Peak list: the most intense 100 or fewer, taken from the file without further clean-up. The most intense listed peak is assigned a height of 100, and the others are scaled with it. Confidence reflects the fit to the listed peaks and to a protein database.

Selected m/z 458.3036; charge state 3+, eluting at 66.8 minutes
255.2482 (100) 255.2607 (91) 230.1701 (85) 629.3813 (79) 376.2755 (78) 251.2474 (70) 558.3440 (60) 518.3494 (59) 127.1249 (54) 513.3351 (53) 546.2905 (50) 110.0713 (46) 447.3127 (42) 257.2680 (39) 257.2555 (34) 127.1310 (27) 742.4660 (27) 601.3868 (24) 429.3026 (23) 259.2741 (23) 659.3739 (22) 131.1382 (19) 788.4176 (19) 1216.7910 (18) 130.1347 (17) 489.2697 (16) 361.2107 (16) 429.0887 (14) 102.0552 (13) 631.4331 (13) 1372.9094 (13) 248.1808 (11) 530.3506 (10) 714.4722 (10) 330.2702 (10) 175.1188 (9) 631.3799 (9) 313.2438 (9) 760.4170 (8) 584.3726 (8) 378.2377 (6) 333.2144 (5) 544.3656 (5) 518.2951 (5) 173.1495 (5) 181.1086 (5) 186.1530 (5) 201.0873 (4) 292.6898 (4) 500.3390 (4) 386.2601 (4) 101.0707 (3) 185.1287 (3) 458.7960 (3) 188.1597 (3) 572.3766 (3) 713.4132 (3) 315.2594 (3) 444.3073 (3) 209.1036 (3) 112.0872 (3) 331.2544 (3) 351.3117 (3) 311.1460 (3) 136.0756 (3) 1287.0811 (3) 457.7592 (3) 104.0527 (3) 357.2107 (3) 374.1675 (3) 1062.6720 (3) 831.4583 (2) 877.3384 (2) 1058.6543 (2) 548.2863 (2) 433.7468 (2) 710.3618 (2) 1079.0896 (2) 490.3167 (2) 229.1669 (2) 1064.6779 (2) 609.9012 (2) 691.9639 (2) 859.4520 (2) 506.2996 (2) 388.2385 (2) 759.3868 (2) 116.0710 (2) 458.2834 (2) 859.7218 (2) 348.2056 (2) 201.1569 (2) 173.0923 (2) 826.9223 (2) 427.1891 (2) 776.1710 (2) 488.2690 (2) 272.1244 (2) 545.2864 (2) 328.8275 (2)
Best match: K(tmt)AEALIAAK(tmt)
Match confidence: 0.98
Modified residues: a TMT 6/10/11-plex tag on K1 and a TMT 6/10/11-plex tag on K9
Molecular formula: C57[13C]8H115N13[15N]2O16
Monoisotopic mass: 1371.8855 Da
Backbone bonds with an ion: 7 of 8
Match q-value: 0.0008
From protein: Aspartate aminotransferase (A0A3Q2FD41)
Position in protein: 80-88
Stretches of unproven order: K1-A2
Assignments: 230.1701 = cleaved tag, 629.3813 = b4, 376.2755 = y1, 558.3440 = b3, 518.3494 = y3, 127.1249 = reporter ion, 447.3127 = y2, 127.1310 = reporter ion, 742.4660 = b5, 601.3868 = a4, 429.3026 = b2, 131.1382 = reporter ion, 130.1347 = reporter ion, 102.0552 = E immonium, 631.4331 = y4, 530.3506 = a3, 714.4722 = a5, 330.2702 = a1, 500.3390 = y3-H2O, 272.1244 = internal AEA

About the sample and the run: The sample was obtained from Cyprinodon variegatus. The digest was prepared with trypsin. Spectra from LTQ Orbitrap Elite.